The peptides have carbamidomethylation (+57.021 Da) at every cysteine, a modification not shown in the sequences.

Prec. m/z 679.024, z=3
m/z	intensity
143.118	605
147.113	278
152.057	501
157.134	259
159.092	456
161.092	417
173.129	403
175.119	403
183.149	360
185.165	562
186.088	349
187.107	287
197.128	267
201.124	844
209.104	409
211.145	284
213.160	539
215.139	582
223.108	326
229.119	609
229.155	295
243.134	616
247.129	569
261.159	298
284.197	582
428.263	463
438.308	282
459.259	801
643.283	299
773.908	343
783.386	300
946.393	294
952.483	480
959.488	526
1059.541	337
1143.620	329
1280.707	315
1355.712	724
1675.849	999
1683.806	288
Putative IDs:
1. KPLVLCGDLNVAHEEIDL - high, 85%
Elemental formula: C89H147N23O29S | Theoretical neutral mass: 2034.0456 Da | Share of listed intensity explained: 22% | From protein: DNA repair nuclease/redox regulator APEX1 (Apex1, P28352) | Location: 202-219 | Protein's organism: Mus musculus | Neutral mass: 2034.050 Da | Peptide ends: one end was not made by the enzyme | Order not shown by the fragments: K1-V4, L5-A12, H13-E14
Fragment assignments:
| m/z | ion |
|---|---|
| 211.145 | b4-NH3++ |
| 229.119 | y2-H2O |
| 247.129 | y2 |
| 438.308 | b4 |
| 773.908 | b14++ |
| 952.483 | b17++ |
| 1280.707 | b12 |
| 1675.849 | b15 |

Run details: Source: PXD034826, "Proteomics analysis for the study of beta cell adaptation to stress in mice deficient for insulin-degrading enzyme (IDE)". The sample was prepared from Mus musculus. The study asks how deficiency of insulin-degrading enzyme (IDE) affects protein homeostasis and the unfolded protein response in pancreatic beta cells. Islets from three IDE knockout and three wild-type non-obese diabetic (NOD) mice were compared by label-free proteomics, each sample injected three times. Recorded for this sample: strain: NOD; material: pancreatic islets. The digesting enzyme was trypsin. Spectrometer: timsTOF. Note that fragments of known charge are reported as if singly charged.